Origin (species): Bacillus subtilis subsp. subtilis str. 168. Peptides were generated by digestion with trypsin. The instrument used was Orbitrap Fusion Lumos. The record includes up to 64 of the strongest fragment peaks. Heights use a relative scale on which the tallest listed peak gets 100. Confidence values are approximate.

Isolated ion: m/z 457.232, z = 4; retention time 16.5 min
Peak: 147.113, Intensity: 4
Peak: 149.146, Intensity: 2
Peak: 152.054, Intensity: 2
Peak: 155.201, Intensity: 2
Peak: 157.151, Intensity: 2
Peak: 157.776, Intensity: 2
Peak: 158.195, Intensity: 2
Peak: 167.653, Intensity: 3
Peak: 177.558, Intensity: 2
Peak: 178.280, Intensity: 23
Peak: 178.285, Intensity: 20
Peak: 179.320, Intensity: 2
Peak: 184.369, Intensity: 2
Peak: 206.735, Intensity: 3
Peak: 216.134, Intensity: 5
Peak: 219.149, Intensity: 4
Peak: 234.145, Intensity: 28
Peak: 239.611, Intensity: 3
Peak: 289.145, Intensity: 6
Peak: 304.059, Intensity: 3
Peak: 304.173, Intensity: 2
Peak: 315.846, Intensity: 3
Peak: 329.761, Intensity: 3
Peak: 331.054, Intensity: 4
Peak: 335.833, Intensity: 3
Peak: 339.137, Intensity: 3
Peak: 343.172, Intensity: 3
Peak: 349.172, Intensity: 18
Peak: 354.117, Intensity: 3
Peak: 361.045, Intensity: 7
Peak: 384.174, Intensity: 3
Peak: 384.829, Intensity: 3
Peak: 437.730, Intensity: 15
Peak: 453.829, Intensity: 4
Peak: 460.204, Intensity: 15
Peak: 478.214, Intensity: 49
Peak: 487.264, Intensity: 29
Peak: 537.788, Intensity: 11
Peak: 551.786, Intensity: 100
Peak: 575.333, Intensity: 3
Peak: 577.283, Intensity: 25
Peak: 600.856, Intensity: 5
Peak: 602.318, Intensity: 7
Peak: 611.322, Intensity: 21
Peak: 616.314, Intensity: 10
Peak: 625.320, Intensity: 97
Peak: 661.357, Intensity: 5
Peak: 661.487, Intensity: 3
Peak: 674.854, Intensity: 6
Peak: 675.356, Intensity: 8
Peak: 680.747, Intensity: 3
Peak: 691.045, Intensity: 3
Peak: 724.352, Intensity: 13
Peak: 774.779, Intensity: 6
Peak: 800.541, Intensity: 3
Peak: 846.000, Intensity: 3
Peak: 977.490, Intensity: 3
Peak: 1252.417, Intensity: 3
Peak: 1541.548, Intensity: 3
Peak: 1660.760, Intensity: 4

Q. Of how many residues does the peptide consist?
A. Number of residues: 15.

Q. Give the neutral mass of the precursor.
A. Computed: 1824.899 Da. Method: (m/z − 1.00728) × 4.

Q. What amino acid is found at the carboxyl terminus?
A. That is lysine (K).

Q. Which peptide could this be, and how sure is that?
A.
#1 REGFIRDVEFVEDSK, 99%

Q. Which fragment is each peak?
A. [(551.79, "b9++"), (625.32, "b10++"), (478.21, "y4"), (487.26, "b8++"), (234.15, "y2"), (577.28, "y5"), (349.17, "y3"), (437.73, "b7++"), (460.20, "y4-H2O"), (724.35, "y6"), (616.31, "b10-H2O++"), (675.36, "b11++ isotope"), (674.85, "b11++"), (289.15, "y5++"), (216.13, "y2-H2O"), (147.11, "y1"), (343.17, "b3"), (239.61, "y4++")]

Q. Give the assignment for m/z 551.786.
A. m/z 551.786: b9++, the first 9 residues (REGFIRDVE), charge 2+.

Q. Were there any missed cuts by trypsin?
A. Yes, 2: after R1 and R6.

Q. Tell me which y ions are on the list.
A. y1, y2, y3, y4, y5 and y6.